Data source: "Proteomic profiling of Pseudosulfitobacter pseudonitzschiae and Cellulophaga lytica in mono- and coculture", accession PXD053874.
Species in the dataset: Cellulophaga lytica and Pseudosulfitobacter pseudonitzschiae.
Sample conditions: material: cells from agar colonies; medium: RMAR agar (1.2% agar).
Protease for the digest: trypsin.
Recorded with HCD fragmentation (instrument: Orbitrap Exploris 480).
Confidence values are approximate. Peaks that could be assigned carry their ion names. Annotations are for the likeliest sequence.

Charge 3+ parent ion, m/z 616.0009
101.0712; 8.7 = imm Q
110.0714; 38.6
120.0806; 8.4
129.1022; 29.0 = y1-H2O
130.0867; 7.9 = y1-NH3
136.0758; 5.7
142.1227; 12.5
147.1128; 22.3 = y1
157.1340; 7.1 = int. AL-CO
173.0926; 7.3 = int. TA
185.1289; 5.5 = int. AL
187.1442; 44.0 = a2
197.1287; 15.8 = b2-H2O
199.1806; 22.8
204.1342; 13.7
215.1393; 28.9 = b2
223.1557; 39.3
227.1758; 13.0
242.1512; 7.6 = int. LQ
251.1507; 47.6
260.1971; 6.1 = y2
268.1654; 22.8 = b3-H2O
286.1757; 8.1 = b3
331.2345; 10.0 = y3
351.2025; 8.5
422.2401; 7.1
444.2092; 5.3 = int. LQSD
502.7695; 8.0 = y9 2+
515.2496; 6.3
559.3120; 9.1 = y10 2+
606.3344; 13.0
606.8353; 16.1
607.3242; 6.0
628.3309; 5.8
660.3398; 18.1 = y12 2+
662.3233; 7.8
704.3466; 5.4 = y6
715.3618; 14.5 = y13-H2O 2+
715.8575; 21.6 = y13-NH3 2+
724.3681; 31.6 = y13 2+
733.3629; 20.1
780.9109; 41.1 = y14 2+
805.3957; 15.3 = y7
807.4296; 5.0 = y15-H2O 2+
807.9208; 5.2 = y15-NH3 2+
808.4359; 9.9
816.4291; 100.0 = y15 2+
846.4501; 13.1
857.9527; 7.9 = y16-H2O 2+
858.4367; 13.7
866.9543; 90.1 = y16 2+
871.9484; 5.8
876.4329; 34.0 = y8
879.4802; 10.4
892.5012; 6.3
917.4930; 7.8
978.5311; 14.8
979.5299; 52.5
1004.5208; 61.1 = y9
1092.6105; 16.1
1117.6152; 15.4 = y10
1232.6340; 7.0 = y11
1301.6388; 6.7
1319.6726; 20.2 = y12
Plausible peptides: {"ITALQSDIKATEEDALK": "almost certain"}
Modified residues: none | Mass error: +4.2 ppm | Share of listed intensity explained: 62% | Cleavages seen: 14 of 16 | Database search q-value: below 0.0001 | Protein match: Gliding motility-associated protein GldM (Celly_0757, F0RCB2) | Location: 199-215 | Organism: Cellulophaga lytica | Observed mass: 1844.981 Da